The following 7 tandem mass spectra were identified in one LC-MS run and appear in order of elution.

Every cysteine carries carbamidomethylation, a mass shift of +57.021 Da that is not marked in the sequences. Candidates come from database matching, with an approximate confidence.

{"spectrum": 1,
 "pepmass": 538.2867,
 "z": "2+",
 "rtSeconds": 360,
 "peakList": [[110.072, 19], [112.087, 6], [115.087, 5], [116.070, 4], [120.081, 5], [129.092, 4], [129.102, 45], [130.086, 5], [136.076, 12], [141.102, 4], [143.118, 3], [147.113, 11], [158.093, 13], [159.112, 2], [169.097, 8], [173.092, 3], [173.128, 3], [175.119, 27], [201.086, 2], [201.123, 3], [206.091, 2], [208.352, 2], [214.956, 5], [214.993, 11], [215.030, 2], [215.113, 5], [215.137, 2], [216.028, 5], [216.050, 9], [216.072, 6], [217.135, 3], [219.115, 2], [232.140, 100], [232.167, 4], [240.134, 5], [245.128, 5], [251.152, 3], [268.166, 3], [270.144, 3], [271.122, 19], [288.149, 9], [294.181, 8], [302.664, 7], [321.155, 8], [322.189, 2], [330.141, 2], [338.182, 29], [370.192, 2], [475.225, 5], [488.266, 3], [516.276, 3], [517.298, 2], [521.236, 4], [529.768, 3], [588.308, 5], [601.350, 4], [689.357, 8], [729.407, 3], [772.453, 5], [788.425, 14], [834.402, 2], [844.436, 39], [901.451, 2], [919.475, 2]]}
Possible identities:
- MRVTIQDGR (99%)
Precursor error: -1.5 ppm; Intensity explained: 50%
Fragment matches:
imm. R-NH3 112.09
y1-NH3 158.09
internal VT-CO 173.13
y1 175.12
internal VT 201.12
y2-NH3 215.11
internal TI 215.14
y2 232.14
b2-NH3 271.12
b2 288.15
y3-NH3 330.14
b3-NH3 370.19
y4 475.23
b4 488.27
y5 588.31
b5 601.35
y6 689.36
b6 729.41
y7 788.43
b7 844.44
b8 901.45

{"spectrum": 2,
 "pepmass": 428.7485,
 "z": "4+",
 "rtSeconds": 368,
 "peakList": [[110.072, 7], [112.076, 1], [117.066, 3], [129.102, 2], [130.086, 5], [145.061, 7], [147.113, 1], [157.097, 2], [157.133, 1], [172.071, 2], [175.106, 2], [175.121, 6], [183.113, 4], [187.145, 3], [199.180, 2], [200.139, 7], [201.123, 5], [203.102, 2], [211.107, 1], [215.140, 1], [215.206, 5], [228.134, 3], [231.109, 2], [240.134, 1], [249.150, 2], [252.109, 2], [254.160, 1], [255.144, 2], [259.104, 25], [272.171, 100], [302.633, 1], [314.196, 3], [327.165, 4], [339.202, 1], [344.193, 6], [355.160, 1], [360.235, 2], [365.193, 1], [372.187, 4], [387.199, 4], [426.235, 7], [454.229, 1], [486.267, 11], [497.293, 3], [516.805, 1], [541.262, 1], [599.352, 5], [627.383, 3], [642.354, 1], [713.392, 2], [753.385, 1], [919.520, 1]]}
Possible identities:
- TTLLNHILTAHHGKR (90%)
Precursor error: +0.4 ppm; Intensity explained: 10%
Fragment matches:
imm. H 110.07
a2 175.11
y1 175.12
b2 203.10
y4²⁺ 249.15
y3 360.24
y4 497.29
y9²⁺ 516.81
y11²⁺ 642.35
y8 919.52

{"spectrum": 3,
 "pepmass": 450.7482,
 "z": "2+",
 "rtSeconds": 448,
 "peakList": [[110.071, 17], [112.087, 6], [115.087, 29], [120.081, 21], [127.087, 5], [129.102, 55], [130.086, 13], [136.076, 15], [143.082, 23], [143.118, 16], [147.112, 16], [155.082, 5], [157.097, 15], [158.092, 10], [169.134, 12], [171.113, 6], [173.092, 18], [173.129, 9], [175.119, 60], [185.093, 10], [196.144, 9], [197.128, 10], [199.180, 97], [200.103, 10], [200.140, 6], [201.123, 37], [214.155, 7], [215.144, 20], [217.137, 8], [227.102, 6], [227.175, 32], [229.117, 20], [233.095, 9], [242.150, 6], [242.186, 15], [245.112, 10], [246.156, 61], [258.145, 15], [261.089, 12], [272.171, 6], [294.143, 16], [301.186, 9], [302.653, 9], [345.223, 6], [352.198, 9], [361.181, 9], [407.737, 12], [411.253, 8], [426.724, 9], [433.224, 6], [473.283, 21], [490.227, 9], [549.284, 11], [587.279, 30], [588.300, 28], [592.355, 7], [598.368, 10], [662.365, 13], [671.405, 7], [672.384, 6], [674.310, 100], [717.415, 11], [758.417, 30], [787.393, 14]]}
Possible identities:
- IISPEDAR (90%)
Precursor error: +11.8 ppm; Intensity explained: 39%
Fragment matches:
imm. R-NH3 112.09
y1-NH3 158.09
y1 175.12
a2 199.18
b2 227.18
y2 246.16
y5²⁺ 294.14
y3 361.18
y4 490.23
y5 587.28
y6 674.31
y7 787.39

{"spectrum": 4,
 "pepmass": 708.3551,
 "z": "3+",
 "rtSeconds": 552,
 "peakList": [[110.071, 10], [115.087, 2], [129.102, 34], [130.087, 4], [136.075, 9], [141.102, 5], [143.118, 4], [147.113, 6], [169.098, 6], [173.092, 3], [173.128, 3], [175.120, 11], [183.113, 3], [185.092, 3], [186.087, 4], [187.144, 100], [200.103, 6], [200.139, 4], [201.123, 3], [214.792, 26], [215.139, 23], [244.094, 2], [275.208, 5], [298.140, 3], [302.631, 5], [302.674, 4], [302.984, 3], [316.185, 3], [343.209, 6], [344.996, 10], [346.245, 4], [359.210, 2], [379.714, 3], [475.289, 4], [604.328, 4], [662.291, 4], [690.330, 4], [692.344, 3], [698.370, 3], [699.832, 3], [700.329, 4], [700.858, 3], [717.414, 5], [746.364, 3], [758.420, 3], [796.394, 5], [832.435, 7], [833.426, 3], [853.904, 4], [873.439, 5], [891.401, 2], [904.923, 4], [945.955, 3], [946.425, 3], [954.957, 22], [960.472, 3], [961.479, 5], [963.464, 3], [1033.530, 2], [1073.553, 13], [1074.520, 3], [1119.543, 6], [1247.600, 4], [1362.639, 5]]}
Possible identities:
- TITTDTKDGASAEDLEEAKK (99%)
Precursor error: +7.4 ppm; Intensity explained: 57%
Fragment matches:
y1-H2O 129.10
y1-NH3 130.09
y1 147.11
a2 187.14
internal AK 200.14
b2 215.14
internal DGA 244.09
y2 275.21
y5²⁺ 302.67
b3 316.19
y3 346.25
y6²⁺ 359.21
y4 475.29
y5 604.33
y6 717.41
y15²⁺ 796.39
y7 832.44
y16²⁺ 853.90
y18-H2O²⁺ 945.96
y18²⁺ 954.96
y8 961.48
y10 1119.54
y12 1247.60
y13 1362.64

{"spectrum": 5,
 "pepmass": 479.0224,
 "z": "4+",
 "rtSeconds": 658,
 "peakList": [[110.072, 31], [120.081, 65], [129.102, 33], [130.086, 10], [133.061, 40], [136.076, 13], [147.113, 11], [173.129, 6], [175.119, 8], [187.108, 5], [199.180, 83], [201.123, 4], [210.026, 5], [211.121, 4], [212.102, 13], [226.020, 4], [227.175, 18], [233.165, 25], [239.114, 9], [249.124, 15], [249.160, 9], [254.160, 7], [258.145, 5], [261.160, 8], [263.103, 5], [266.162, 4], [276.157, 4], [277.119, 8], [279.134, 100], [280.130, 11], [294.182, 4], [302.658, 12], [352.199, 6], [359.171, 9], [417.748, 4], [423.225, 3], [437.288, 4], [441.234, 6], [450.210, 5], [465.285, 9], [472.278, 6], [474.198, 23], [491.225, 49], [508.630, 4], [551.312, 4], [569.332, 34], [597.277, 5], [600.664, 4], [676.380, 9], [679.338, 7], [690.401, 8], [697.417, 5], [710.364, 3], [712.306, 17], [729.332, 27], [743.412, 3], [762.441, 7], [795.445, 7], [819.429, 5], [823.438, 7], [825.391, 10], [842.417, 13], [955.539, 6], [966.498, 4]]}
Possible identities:
- LFEPRPPLEHKPPVEK (99%)
Precursor error: +1.8 ppm; Intensity explained: 30%
Fragment matches:
imm. H 110.07
imm. F 120.08
y1-H2O 129.10
y1-NH3 130.09
y1 147.11
a2 233.17
y2-H2O 258.15
b2 261.16
y2 276.16
internal PPV 294.18
y7²⁺ 417.75
internal PPVE 423.23
y4 472.28
y13³⁺ 508.63
y5-H2O 551.31
y5 569.33
y15³⁺ 600.66
y6 697.42
y13²⁺ 762.44

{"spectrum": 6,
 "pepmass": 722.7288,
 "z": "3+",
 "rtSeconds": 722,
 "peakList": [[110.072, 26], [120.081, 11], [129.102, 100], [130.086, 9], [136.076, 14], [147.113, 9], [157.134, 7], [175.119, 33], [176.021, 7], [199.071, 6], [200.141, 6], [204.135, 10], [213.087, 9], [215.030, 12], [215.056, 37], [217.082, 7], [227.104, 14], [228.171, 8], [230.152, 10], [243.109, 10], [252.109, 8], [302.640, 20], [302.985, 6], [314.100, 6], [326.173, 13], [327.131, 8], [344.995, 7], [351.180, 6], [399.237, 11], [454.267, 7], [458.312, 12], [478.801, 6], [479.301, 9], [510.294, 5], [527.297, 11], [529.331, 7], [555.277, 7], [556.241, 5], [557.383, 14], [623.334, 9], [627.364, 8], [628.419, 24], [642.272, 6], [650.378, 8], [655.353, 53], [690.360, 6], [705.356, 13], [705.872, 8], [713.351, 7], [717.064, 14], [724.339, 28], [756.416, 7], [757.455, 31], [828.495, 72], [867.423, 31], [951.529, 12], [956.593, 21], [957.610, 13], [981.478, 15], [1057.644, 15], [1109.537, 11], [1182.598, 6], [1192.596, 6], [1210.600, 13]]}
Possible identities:
- RIEQQPDNQTKAEAVAVLR (99%)
Precursor error: +4.3 ppm; Intensity explained: 52%
Fragment matches:
y1 175.12
internal KA 200.14
internal PD 213.09
internal TK 230.15
internal NQ 243.11
internal PDN 327.13
b3 399.24
y4 458.31
y9²⁺ 478.80
b4 527.30
y10²⁺ 529.33
b9²⁺ 555.28
internal PDNQT 556.24
y5 557.38
a5 627.36
y6 628.42
y12²⁺ 650.38
b5 655.35
b12²⁺ 705.36
parent-NH3³⁺ 717.06
y14²⁺ 756.42
y7 757.46
y8 828.50
b7 867.42
y9 956.59
b8 981.48
y10 1057.64
b9 1109.54
a10 1182.60
b10-H2O 1192.60
b10 1210.60

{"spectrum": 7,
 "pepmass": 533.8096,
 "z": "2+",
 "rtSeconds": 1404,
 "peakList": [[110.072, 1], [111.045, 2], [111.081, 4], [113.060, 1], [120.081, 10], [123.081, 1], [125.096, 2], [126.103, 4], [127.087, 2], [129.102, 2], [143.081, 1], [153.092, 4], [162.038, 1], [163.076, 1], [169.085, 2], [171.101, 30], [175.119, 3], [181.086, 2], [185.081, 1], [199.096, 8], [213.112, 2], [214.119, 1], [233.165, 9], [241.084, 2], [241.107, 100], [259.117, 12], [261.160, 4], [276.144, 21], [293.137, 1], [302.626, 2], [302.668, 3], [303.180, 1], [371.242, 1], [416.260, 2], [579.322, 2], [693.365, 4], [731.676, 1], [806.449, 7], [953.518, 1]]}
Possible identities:
- LFLNYIQR (99%)
Precursor error: +7.1 ppm; Intensity explained: 17%
Fragment matches:
imm. F 120.08
y1 175.12
a2 233.17
b2 261.16
y2 303.18
y3 416.26
y4 579.32
y5 693.37
y6 806.45
y7 953.52

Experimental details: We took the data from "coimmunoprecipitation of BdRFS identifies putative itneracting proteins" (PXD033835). Sampled organism(s): Brachypodium distachyon. Sample details: material: leaf; health: healthy; extract: co-immunoprecipitation eluate, in-gel trypsin digest. Proteins were subjected to digestion with trypsin. MS instrument: Q Exactive HF | fragmentation: HCD.